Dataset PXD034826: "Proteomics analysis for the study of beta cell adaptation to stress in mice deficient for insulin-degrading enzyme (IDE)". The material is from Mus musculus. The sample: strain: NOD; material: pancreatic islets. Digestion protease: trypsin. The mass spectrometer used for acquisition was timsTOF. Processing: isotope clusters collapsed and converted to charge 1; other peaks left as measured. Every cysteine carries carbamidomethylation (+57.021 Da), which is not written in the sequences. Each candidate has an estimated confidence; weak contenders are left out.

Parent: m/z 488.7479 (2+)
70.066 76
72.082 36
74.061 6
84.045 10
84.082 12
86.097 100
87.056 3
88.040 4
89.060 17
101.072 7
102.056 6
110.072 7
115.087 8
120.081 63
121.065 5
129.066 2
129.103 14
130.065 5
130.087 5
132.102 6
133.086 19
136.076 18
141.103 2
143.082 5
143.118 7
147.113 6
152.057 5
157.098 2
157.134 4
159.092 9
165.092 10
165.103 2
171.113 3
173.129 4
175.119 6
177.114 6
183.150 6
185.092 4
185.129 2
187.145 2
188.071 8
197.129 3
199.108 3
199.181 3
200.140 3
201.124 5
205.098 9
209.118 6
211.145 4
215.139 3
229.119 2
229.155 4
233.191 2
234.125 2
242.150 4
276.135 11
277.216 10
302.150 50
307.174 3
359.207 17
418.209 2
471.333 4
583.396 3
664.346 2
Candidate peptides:
#1 AAFQLGSPW - 0.25
What each peak is: 70.066 = immonium P, 84.045 = immonium Q-NH3, 86.097 = immonium L/I, 101.072 = immonium Q, 115.087 = a(2), 120.081 = immonium F, 143.082 = b(2), 143.118 = internal LG-CO, 157.098 = internal SP-CO, 159.092 = immonium W, 171.113 = internal LG, 185.092 = internal SP, 205.098 = y(1), 242.150 = internal QL, 276.135 = internal FQ, 302.150 = y(2), 418.209 = b(4)